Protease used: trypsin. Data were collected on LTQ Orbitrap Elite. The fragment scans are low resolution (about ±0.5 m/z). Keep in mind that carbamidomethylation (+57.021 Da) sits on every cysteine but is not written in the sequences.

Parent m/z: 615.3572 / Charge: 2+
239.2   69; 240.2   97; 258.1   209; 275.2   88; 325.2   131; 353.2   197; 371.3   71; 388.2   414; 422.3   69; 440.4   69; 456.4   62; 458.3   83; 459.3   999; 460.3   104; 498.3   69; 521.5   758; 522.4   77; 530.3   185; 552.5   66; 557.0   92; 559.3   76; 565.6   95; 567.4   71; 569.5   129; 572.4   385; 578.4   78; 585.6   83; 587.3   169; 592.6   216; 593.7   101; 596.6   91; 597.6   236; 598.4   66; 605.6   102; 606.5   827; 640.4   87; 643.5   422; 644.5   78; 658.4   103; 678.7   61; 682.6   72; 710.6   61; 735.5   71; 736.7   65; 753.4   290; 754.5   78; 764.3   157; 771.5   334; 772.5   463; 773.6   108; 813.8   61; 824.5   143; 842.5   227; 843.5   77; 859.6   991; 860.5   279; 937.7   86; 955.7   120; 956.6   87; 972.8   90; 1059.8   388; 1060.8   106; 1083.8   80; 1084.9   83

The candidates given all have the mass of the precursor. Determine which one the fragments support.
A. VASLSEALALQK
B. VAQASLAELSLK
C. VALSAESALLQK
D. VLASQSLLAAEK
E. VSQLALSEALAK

A (VASLSEALALQK).

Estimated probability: 99%
Matched peaks:
- 275.2: y2+
- 388.2: y3+
- 459.3: y4+
- 572.4: y5+
- 643.5: y6+
- 772.5: y7+
- 859.6: y8+
- 1059.8: y10+
- 530.3: y10++
- 258.1: b3+
- 458.3: b5+
- 587.3: b6+
- 658.4: b7+
- 771.5: b8+
- 842.5: b9+
- 955.7: b10+
- 1083.8: b11+
- 521.5: y10-H2O++
- 557.0: y11-H2O++
- 240.2: b3-H2O+
- 440.4: b5-H2O+
- 640.4: b7-H2O+
- 753.4: b8-H2O+
- 824.5: b9-H2O+
- 559.3: a6+
- 606.5: p-H2O++
- 460.3: y4+ isotope
- 644.5: y6+ isotope
- 773.6: y7+ isotope
- 843.5: b9+ isotope
- 860.5: y8+ isotope
- 956.6: b10+ isotope
- 1060.8: y10+ isotope